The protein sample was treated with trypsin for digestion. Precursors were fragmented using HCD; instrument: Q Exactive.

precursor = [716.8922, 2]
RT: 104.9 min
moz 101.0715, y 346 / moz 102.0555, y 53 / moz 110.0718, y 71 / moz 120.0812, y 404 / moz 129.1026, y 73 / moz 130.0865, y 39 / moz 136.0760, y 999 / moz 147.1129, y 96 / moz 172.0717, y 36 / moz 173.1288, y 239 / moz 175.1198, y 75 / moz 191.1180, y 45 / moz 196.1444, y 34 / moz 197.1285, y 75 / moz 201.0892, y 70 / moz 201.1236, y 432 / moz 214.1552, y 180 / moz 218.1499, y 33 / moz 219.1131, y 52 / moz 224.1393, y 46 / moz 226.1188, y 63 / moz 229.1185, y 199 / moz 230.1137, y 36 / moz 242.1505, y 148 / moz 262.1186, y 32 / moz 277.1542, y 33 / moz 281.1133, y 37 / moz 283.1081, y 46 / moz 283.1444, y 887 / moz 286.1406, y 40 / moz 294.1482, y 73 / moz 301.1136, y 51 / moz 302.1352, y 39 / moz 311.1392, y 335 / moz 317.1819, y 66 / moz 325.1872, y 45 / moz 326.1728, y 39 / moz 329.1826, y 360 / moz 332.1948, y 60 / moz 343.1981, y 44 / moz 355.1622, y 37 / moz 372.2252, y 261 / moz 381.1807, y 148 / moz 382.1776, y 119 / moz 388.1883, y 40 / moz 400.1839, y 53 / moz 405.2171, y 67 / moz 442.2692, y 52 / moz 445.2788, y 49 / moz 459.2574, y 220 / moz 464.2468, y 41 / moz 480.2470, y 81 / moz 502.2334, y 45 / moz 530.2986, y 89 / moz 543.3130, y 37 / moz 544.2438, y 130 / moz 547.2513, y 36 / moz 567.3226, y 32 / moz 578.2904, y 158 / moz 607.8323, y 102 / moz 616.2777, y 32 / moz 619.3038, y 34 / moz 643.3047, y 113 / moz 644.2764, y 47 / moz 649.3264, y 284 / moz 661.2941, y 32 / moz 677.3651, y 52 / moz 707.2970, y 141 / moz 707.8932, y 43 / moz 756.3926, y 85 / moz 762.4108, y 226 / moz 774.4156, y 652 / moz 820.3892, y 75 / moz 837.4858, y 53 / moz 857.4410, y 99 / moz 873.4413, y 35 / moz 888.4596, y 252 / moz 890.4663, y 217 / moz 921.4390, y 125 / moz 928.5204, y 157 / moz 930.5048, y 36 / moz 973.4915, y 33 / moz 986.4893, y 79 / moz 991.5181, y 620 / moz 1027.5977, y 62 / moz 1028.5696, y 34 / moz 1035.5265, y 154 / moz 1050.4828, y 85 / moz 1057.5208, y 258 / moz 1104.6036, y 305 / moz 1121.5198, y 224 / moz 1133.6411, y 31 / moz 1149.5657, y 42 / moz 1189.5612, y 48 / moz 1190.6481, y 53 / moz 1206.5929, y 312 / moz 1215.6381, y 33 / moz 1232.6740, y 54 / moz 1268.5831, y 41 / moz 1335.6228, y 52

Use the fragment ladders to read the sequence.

From precursor m/z 716.8922 and charge 2+, the neutral mass comes to 1431.770 Da.

y fragments, read from the C-terminus, starting with one water and one proton (19.018):
y1 175.1198: +156.1020 = R
y ion 464.2468: +289.1270 = a stretch that the mass alone does not identify
y ion 578.2904: +114.0436 = N
y ion 649.3264: +71.0360 = A
y ion 762.4108: +113.0844 = L/I
y ion 890.4663: +128.0555 = Q
y ion 991.5181: +101.0518 = T
y ion 1104.6036: +113.0855 = L/I
Interval from the last y ion to the full peptide (MH+): 328.17 = a stretch that the mass alone does not identify

The b-ion series, read from the N-terminus, with a start of 1.007 (one proton):
b2 201.1236: +200.1163 = a mass that would fit L/I + S, or T + V
b3 329.1826: +128.0590 = Q
b4 442.2692: +113.0866 = L/I
b5 543.3130: +101.0438 = T

These singly charged ions give only part of the sequence: <gap 200.1163>QLTQLAN<gap 289.1270>R. Read L as L or I.

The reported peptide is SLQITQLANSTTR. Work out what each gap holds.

200.1163 = SL (calculated 200.116)
289.1270 = STT (calculated 289.127)
The peptide's calculated mass is 1431.768 Da.

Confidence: confident, 99%
Ions assigned:
y1 175.1198
y4 464.2468
y5 578.2904
y6 649.3264
y7 762.4108
y8 890.4663
y9 991.5181
y10 1104.6036
b2 201.1236
b3 329.1826
b4 442.2692
b5 543.3130
y8-NH3 873.4413
y11-NH3 1215.6381
y11-H2O²⁺ 607.8323
b8-H2O 837.4858
a2 173.1288
precursor-H2O²⁺ 707.8932
int. QIT-H2O 325.1872
int. QIT 343.1981
Imm-Q 101.0715